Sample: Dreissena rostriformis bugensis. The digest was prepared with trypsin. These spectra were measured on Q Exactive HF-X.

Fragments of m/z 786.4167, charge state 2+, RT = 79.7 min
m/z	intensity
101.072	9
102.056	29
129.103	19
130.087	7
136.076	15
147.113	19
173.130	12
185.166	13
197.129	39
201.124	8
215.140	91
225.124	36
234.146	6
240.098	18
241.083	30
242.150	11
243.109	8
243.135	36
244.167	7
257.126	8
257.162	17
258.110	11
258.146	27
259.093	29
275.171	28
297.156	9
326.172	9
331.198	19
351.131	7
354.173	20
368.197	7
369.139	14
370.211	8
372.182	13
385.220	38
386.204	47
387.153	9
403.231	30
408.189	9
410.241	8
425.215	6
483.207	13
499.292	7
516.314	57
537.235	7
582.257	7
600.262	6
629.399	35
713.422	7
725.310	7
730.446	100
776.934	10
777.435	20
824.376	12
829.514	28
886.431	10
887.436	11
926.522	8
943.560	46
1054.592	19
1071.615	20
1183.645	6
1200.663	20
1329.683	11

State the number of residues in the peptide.
13 residues in total.

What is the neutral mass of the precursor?
1570.819 Da, obtained as 2 × (m/z − 1.00728).

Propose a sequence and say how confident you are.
{"ELEEQNVTLLQQK": 0.99}

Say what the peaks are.
- 101.072: imm. Q
- 102.056: a(1)
- 129.103: y(1)-H2O
- 130.087: y(1)-NH3
- 147.113: y(1)
- 173.130: internal-VT-CO
- 201.124: internal-VT
- 215.140: a(2)
- 225.124: b(2)-H2O
- 240.098: internal-EQ-H2O
- 241.083: internal-EE-H2O
- 242.150: internal-LQ
- 243.109: internal-QN
- 243.135: b(2)
- 257.126: internal-QQ
- 257.162: y(2)-H2O
- 258.110: internal-EQ
- 258.146: y(2)-NH3
- 259.093: internal-EE
- 275.171: y(2)
- 369.139: internal-EEQ-H2O
- 370.211: internal-LQQ
- 385.220: y(3)-H2O
- 386.204: y(3)-NH3
- 387.153: internal-EEQ
- 403.231: y(3)
- 483.207: b(4)-H2O
- 499.292: y(4)-NH3
- 516.314: y(4)
- 629.399: y(5)
- 713.422: y(6)-NH3
- 725.310: b(6)-H2O
- 730.446: y(6)
- 824.376: b(7)-H2O
- 829.514: y(7)
- 943.560: y(8)
- 1054.592: y(9)-NH3
- 1071.615: y(9)
- 1200.663: y(10)

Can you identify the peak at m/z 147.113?
The ion at m/z 147.113 is y(1), corresponding to the last residue (K), charge 1+.

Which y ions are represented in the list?
y1, y2, y3, y4, y5, y6, y7, y8, y9 and y10.

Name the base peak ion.
The peak at m/z 730.446 is assigned to y(6), which represents the last 6 residues (TLLQQK), charge 1+.